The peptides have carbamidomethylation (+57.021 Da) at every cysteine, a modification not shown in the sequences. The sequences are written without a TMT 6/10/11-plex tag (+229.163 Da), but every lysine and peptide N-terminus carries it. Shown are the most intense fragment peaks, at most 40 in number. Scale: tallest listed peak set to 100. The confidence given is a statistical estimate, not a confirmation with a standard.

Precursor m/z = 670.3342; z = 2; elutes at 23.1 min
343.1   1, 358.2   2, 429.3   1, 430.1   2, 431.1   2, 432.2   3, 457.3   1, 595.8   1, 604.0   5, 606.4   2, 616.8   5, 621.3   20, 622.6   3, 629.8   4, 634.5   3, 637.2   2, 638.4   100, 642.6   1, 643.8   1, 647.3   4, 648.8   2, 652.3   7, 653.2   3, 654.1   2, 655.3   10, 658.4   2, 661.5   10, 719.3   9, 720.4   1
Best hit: QVM[+15.9949]N[+0.9840]GFQNR
How sure: high
Error: -1.1 ppm | Share of listed intensity explained: 19% | Bonds covered: 1 of 8 | Protein: Procathepsin L (CTSL, P07711) | Species: Homo sapiens | Neutral mass: 1338.654 Da | Order taken from the database: Q1-N4, G5-R9
Annotation:
343.1   1 <?>, 358.2   2 <?>, 429.3   1 <?>, 430.1   2 <?>, 431.1   2 <?>, 432.2   3 <?>, 457.3   1 <?>, 595.8   1 <?>, 604.0   5 <?>, 606.4   2 <?>, 616.8   5 <?>, 621.3   20 <y5>, 622.6   3 <?>, 629.8   4 <?>, 634.5   3 <?>, 637.2   2 <?>, 638.4   100 <?>, 642.6   1 <?>, 643.8   1 <?>, 647.3   4 <?>, 648.8   2 <?>, 652.3   7 <?>, 653.2   3 <?>, 654.1   2 <?>, 655.3   10 <?>, 658.4   2 <?>, 661.5   10 <prec-18^2+>, 719.3   9 <b4>, 720.4   1 <b4 13C>

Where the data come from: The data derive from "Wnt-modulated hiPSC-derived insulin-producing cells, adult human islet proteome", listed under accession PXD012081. The sample originates from Homo sapiens. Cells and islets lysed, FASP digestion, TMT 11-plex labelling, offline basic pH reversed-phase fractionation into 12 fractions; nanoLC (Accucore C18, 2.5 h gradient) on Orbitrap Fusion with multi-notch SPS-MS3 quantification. Recorded for this sample: run type: fraction series; material: hiPSC-derived pancreatic endocrine cells and adult pancreatic islets (mixed in TMT pool); extract: basic pH reversed-phase peptide fraction. Protease for the digest: trypsin. The spectra come from Orbitrap Fusion, and fragmentation was by CID. Fragment m/z values are accurate only to about 0.5.